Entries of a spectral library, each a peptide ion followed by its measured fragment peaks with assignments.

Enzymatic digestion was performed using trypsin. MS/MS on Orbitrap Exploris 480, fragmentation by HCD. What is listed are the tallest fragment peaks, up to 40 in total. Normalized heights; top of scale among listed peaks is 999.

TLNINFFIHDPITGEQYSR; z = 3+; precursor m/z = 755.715
187.144:999 (a2)
1155.579:736
1050.521:552 (y9)
215.139:522 (b2)
243.134:395
1026.002:384 (y17 2+)
1068.547:348
864.457:300
912.438:230 (y15 2+)
1302.607:213 (y11)
840.384:205 (y7)
1165.548:203 (y10)
120.081:171 (immonium F)
329.182:169 (b3)
1268.663:161
793.420:155
200.139:142 (int(LN-CO))
1011.526:141
678.393:130
651.807:130 (y11 2+)
968.981:115 (y16 2+)
228.134:111 (int(LN))
739.336:108 (y6)
110.071:100 (immonium H)
855.417:100 (y14 2+)
1017.491:92 (y17-NH3 2+)
175.119:84 (y1)
781.883:81 (y13 2+)
1001.483:80
253.093:80 (int(HD))
416.261:78
101.071:75 (immonium Q)
409.186:72 (int(NFF))
1415.692:68 (y12)
201.123:64
515.331:56
356.218:53
225.123:53
489.245:52 (int(NINF))
553.272:52 (y4)
Confidence: very strong, 99%

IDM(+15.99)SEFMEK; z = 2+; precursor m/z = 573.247
884.495:999
136.076:823
748.395:746
635.311:699
235.144:593
1032.401:551 (y8)
657.367:465
544.283:452
110.071:403
175.119:399
976.505:373
284.124:372
770.339:350 (y6)
968.402:339 (y8-CH4SO)
931.503:313
213.087:311
813.458:302
185.165:292
263.139:289
201.123:274 (a2)
917.374:265 (y7)
186.124:256
141.102:251
537.283:248
129.102:234 (y1-H2O)
861.479:232
229.118:229 (b2)
147.113:214 (y1)
559.346:213
262.151:205
326.170:199
369.213:197
563.804:195
169.097:186
457.273:179
745.438:171
853.376:157 (y7-CH4SO)
554.264:156 (y4)
120.081:151 (immonium F)
397.207:143
Confidence: very strong, 99%

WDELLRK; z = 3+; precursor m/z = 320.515
170.060:999
159.092:364 (immonium W)
416.298:320 (y3)
529.382:283 (y4)
132.081:267
387.230:266 (y6 2+)
314.840:248 (p-NH3 3+)
115.075:227
217.082:224
123.080:197
245.077:172
125.060:170
262.026:160
143.070:147
227.092:138
139.076:137
303.214:136 (y2)
285.133:133
161.081:122
263.033:118
101.060:115
141.091:112
127.075:109
288.203:97
169.086:89
265.194:87 (y4 2+)
109.065:84
111.081:84
208.653:84 (y3 2+)
113.060:83
141.055:81
233.115:80
183.102:74
130.065:73
147.113:71 (y1)
130.086:71 (y1-NH3)
102.055:69 (immonium E)
285.088:67
401.287:65
303.122:65
Confidence: very strong, 99%

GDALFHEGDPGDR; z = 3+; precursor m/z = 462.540
120.081:999 (immonium F)
444.220:810 (y4)
695.380:673
183.113:585
629.282:545
201.123:517
136.076:491
195.088:368
127.050:363
175.119:335 (y1)
267.149:331
147.113:331
617.340:330
647.355:326
441.688:318 (y8 2+)
110.071:308 (immonium H)
129.102:305
694.377:287
495.301:282
494.298:267
249.160:260
201.087:259
210.025:257
102.055:256 (immonium E)
646.352:226
745.311:223 (y7)
413.217:207
624.344:201
173.056:186 (b2)
515.223:172 (y9 2+)
130.086:166
285.135:164
729.408:163
715.418:163
776.350:161
183.149:160
187.108:157
145.061:154 (a2)
260.197:154
728.374:151
Confidence: very strong, 99%